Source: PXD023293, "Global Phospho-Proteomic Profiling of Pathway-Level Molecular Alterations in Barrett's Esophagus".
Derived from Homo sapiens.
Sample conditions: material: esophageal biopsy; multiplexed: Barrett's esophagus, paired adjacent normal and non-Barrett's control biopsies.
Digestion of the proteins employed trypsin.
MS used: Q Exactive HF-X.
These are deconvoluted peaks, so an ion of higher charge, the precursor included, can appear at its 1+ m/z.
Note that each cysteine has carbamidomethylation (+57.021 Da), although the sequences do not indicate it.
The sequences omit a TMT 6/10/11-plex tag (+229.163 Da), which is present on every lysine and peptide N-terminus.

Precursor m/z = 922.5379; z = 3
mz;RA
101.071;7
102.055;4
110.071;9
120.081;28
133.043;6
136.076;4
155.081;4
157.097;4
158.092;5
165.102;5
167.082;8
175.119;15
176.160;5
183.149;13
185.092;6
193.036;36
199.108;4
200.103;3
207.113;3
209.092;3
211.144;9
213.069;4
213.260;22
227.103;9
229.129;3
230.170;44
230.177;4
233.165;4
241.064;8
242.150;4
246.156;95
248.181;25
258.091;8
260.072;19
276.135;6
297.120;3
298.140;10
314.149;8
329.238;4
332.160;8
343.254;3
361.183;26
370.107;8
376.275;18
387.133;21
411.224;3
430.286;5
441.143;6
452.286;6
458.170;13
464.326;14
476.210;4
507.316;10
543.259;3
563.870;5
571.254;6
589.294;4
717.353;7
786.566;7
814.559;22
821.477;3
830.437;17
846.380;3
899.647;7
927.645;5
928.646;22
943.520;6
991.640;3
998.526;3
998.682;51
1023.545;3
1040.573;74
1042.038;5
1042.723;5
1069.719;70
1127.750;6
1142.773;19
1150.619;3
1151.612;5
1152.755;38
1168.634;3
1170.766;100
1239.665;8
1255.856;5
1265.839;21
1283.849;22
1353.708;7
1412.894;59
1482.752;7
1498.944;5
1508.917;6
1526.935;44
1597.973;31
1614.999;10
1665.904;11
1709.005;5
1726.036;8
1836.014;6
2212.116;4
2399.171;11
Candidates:
- NKIIAATIENAQPILQIDN(deam)AR (very strong)
Formula: C116[13C]8H211N31[15N]2O37
Calculated monoisotopic mass: 2764.5853 Da
Error: +2.4 ppm
Matched intensity: 67%
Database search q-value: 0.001
Precursor neutral mass: 2764.592 Da
Peaks accounted for: 101.071 (imm Q), 102.055 (imm E), 158.092 (y1-17), 175.119 (y1), 183.149 (int. PI-28), 200.103 (int. AQ), 211.144 (int. PI), 229.129 (y2-17), 230.170 (cleaved tag), 242.150 (int. LQ), 246.156 (y2), 314.149 (int. NAQ), 361.183 (y3), 452.286 (int. QPIL), 464.326 (b4(2+)), 476.210 (y4), 589.294 (y5), 717.353 (y6), 786.566 (a3), 814.559 (b3), 830.437 (y7), 899.647 (a4), 927.645 (b4), 943.520 (y8), 998.682 (b5), 1023.545 (y9-17), 1040.573 (y9), 1069.719 (b6), 1142.773 (a7), 1150.619 (y10-18), 1151.612 (y10-17), 1152.755 (b7-18), 1168.634 (y10), 1170.766 (b7), 1239.665 (y11), 1255.856 (a8), 1265.839 (b8-18), 1283.849 (b8), 1353.708 (y12), 1412.894 (b9), 1482.752 (y13), 1498.944 (a10), 1508.917 (b10-18), 1526.935 (b10), 1597.973 (b11), 1709.005 (b12-17), 1726.036 (b12)